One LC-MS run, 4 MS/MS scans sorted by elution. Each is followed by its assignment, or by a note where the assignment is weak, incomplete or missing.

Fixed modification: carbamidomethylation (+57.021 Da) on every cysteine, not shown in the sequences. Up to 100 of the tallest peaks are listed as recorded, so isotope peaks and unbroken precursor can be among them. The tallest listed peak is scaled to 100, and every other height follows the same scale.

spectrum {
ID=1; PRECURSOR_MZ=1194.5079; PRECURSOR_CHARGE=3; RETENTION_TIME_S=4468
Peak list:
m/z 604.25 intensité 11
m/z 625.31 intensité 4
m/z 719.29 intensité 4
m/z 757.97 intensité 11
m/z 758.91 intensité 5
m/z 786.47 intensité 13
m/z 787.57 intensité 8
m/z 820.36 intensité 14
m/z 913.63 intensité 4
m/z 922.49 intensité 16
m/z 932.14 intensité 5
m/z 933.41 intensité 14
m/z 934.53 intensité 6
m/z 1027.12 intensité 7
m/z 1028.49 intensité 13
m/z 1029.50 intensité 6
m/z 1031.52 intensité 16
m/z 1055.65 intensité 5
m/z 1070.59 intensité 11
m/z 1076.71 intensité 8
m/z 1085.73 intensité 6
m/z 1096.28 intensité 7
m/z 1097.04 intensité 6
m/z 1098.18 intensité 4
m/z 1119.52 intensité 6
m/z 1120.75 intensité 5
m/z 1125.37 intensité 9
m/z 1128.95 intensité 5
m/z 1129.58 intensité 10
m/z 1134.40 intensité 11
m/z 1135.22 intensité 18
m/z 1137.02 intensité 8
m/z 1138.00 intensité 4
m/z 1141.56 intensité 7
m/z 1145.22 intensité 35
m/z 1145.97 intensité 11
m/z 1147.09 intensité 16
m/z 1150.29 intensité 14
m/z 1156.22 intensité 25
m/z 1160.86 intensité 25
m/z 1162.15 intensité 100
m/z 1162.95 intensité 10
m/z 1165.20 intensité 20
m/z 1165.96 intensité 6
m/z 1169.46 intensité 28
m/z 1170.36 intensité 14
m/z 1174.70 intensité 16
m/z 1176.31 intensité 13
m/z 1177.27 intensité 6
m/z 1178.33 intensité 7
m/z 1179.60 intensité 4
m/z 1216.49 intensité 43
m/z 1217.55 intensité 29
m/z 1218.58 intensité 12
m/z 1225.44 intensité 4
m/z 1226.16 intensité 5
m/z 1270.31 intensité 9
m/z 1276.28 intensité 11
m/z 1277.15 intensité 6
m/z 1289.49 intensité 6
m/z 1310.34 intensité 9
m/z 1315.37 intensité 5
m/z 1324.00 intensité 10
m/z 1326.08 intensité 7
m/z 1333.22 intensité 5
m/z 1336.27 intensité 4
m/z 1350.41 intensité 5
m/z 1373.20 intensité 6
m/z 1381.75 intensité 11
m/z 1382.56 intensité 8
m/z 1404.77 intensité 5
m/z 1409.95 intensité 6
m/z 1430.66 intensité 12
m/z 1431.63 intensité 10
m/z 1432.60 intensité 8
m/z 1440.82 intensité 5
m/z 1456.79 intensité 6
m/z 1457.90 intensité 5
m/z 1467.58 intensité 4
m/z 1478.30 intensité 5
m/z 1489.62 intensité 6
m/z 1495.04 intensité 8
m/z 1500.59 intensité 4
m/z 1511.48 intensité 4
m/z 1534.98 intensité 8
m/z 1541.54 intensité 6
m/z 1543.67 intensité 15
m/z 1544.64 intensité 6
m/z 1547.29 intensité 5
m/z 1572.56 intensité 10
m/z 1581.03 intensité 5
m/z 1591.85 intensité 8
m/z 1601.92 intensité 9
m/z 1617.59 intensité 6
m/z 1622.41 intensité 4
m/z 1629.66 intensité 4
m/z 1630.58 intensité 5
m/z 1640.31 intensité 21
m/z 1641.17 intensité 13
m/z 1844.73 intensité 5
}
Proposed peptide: GKET(+79.97)PEPLVEEGPQS(+79.97)PEGESQPWLTDDADQR
Certainty: firm
Chemical formula: C145H223N39O63P2; Intensity explained: 40%; Stretches of unproven order: G1-E6, P7-V9, G12-Q14, P16-E19, S20-Q21, P22-W23, A28-D29, Q30-R31
Interpreted peaks: 604.25 y5; 719.29 y6; 820.36 y7; 933.41 y8; 1216.49 y10; 1431.63 y12; 922.49 y16^2; 1147.09 y20^2; 1430.66 y25^2; 1031.52 b9; 1289.49 b11; 786.47 b14^2; 1489.62 b26^2; 1547.29 b27^2; 1640.31 b29^2; 1027.12 b19-H3PO4^2; 1174.70 b21-H2O^2; 1440.82 b26-H3PO4^2; 1276.28 y22^2 or b23-H3PO4^2; 1381.75 b24^2 or y25-H3PO4^2; 1543.67 y27^2 or y13-NH3; 1162.15 parent-H3PO4^3; 934.53 y8 13C; 1217.55 y10 13C; 1432.60 y12 13C

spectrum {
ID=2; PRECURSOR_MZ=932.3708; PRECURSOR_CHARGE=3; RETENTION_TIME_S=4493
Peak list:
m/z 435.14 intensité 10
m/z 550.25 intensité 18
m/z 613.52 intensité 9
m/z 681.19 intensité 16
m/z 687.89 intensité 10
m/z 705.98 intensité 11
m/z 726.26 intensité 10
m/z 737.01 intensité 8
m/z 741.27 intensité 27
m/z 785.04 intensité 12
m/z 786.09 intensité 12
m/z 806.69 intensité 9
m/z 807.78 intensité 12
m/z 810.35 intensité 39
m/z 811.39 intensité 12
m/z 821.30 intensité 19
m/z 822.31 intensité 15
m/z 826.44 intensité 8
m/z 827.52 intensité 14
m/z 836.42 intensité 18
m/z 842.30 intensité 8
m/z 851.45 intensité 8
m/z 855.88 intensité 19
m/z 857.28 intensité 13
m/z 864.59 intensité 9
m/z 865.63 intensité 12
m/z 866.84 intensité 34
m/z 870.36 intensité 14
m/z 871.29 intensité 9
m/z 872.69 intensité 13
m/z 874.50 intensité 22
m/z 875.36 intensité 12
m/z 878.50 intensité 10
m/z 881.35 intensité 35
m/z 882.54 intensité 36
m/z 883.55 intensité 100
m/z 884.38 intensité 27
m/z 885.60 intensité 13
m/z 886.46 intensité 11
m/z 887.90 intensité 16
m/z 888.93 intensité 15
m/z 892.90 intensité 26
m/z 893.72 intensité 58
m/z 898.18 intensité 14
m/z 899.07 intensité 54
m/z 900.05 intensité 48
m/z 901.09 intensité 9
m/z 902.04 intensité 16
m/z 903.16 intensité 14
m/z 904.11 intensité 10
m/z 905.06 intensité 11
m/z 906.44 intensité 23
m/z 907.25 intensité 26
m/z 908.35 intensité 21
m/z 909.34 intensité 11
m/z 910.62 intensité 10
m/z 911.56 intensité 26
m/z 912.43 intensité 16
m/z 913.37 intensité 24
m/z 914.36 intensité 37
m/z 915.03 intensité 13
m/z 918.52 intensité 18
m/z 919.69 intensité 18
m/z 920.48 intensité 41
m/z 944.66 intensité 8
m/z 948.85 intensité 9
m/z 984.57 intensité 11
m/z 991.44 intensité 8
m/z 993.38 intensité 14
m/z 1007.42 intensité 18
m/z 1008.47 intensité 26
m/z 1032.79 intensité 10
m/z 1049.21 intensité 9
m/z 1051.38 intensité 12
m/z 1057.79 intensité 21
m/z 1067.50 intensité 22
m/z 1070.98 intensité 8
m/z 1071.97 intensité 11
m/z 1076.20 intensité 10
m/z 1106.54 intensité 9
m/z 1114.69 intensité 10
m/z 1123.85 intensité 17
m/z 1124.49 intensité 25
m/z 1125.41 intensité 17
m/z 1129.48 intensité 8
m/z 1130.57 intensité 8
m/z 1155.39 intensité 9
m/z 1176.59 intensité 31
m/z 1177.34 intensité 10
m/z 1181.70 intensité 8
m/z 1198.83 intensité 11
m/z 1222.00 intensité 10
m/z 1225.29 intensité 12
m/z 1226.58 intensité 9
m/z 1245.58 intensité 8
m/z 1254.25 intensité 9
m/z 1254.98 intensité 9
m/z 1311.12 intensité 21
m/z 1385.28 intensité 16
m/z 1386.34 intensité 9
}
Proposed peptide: VQEAQDS(+79.97)DSDTEGGATGGEAEMDFLR
Certainty: tentative
Alternatives: VQEAQDSDS(+79.97)DTEGGATGGEAEMDFLR (speculative)
Interpreted peaks, taking the likeliest candidate: 435.14 y3; 550.25 y4; 681.19 y5; 810.35 y6; 881.35 y7; 1067.50 y9; 1124.49 y10; 705.98 y14^2; 878.50 y17^2; 1155.39 b10; 836.42 b16^2; 893.72 b18^2; 1311.12 b25^2; 737.01 b15-H3PO4^2; 944.66 b20-H3PO4^2; 1245.58 b24-H2O^2; 821.30 b7-NH3 or y16^2; 993.38 b20^2 or y8-NH3; 811.39 y6 13C; 1125.41 y10 13C

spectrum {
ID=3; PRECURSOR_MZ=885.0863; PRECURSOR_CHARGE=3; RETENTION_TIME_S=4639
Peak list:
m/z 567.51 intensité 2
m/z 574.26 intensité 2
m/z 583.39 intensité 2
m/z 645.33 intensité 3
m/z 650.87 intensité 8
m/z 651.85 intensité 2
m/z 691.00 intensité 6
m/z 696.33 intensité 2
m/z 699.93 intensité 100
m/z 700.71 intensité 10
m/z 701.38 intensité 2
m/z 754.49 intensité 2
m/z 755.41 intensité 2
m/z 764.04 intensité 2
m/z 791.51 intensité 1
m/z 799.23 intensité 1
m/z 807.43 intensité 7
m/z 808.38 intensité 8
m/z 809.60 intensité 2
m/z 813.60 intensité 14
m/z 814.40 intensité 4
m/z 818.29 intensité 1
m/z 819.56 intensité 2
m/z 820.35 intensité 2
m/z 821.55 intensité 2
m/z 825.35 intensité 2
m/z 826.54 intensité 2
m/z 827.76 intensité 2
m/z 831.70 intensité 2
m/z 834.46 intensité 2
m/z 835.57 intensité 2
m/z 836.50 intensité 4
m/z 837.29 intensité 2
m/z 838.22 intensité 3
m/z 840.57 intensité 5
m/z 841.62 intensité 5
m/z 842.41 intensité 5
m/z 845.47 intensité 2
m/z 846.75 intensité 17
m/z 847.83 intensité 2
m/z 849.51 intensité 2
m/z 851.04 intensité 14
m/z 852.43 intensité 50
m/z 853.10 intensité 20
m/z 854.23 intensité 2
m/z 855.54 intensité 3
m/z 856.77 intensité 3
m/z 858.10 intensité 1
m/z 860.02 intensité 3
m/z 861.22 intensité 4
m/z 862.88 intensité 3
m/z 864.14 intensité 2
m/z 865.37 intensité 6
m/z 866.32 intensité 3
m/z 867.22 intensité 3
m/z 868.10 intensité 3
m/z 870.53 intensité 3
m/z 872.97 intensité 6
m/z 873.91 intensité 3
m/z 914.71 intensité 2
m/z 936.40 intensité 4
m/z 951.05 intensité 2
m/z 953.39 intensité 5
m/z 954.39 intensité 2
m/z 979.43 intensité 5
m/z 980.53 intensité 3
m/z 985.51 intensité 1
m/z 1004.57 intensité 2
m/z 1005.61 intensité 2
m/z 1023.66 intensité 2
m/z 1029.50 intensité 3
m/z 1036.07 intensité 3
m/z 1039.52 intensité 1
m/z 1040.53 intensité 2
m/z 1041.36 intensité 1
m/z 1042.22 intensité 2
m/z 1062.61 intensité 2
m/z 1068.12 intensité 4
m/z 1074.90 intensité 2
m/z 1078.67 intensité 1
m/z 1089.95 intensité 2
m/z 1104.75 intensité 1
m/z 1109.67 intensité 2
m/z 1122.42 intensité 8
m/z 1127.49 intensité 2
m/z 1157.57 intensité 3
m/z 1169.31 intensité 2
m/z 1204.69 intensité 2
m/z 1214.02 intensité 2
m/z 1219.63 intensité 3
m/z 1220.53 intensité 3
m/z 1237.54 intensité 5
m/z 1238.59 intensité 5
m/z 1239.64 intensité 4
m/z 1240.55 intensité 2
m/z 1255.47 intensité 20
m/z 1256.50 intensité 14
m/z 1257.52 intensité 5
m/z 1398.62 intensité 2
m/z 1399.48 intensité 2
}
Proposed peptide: ILLENLGEASSQPS(+79.97)PTQYAQEAAR
Certainty: good
Chemical formula: C110H178N31O43P; Intensity explained: 49%; Stretches of unproven order: E4-N5, G7-A9, P13-Q17, Q20-R24
Interpreted peaks: 574.26 y5; 645.33 y6; 808.38 y7; 1398.62 y12; 699.93 y12^2; 807.43 y14^2; 851.04 y15^2; 979.43 y18^2; 1036.07 y19^2; 1157.57 y21^2; 953.39 b9; 1127.49 b11; 1255.47 b12; 865.37 b8-NH3; 852.43 parent-H3PO4^3; 866.32 b8-NH3 13C; 954.39 b9 13C; 1256.50 b12 13C; 1399.48 y12 13C

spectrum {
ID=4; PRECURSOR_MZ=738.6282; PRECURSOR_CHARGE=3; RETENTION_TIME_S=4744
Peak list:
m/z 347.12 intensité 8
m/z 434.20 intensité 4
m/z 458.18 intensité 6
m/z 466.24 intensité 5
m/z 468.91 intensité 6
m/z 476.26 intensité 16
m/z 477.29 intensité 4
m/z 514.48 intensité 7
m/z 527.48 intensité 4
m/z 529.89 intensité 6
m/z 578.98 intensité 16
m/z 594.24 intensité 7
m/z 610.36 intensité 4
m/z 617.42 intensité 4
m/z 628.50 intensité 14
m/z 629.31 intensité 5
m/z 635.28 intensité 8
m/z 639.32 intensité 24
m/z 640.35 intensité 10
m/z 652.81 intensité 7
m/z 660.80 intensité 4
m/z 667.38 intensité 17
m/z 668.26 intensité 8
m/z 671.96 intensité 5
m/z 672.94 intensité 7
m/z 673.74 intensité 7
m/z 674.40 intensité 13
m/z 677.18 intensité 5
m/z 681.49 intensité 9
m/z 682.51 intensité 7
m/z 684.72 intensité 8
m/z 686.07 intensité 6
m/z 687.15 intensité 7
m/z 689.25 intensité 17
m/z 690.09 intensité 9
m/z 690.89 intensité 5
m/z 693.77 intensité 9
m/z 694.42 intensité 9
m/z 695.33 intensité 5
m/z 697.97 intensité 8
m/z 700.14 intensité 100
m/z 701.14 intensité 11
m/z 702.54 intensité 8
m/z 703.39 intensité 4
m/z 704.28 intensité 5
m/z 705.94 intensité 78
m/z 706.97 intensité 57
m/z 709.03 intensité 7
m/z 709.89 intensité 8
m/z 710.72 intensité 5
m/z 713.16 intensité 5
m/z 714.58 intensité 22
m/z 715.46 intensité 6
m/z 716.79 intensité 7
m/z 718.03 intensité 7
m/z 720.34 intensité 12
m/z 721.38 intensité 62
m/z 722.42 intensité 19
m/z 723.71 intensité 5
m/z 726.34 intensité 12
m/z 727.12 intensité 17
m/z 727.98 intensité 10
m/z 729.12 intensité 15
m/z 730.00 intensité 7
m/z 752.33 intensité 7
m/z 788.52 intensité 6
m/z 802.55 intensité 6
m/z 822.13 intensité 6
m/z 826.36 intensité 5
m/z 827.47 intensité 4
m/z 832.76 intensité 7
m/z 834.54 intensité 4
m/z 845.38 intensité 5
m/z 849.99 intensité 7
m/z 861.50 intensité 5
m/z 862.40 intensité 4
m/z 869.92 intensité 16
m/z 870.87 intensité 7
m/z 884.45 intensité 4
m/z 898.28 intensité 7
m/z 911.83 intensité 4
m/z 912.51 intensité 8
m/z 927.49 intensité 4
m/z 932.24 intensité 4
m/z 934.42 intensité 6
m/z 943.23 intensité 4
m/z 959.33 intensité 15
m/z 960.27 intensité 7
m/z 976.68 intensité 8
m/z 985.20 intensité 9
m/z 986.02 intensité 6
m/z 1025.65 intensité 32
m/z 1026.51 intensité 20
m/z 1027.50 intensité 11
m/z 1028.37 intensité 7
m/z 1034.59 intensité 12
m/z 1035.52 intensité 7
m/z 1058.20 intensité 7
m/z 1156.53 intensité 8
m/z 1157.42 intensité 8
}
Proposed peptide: DSSS(+79.97)QENMVEDCLYETVK
Certainty: speculative
Alternatives: DSS(+79.97)SQENMVEDCLYETVK (speculative); DS(+79.97)SSQENMVEDCLYETVK (speculative)
Interpreted peaks, taking the likeliest candidate: 476.26 y4; 639.32 y5; 912.51 y7; 1027.50 y8; 1156.53 y9; 578.98 y9^2; 628.50 y10^2; 693.77 y11^2; 959.33 b8; 869.92 b14^2; 1034.59 b17^2; 1025.65 b17-H2O^2; 985.20 b16^2 or b17-H3PO4^2; 705.94 parent-H3PO4^3; 477.29 y4 13C; 640.35 y5 13C; 960.27 b8 13C; 1028.37 y8 13C

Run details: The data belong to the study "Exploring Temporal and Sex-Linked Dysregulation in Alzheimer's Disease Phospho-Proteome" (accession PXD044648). Source species: Mus musculus. Global hippocampal phosphoproteome profiling of the 5XFAD familial Alzheimer's disease mouse model versus wild-type mice across three ages (three, six and nine months) with equal numbers of males and females. These runs belong to the nine-month time point. Hippocampus lysed in 2% SDS with protease/phosphatase inhibitors, FASP digestion with LysC/trypsin, C18 desalting, TiO2 phosphopeptide enrichment; 300 ng injected, randomized; NanoAcquity UPLC with Orbitrap Elite LC-MS/MS. The proteins underwent trypsin digestion. The instrument was LTQ Orbitrap Elite, and the fragmentation method was CID. Fragment m/z values are accurate only to about 0.5.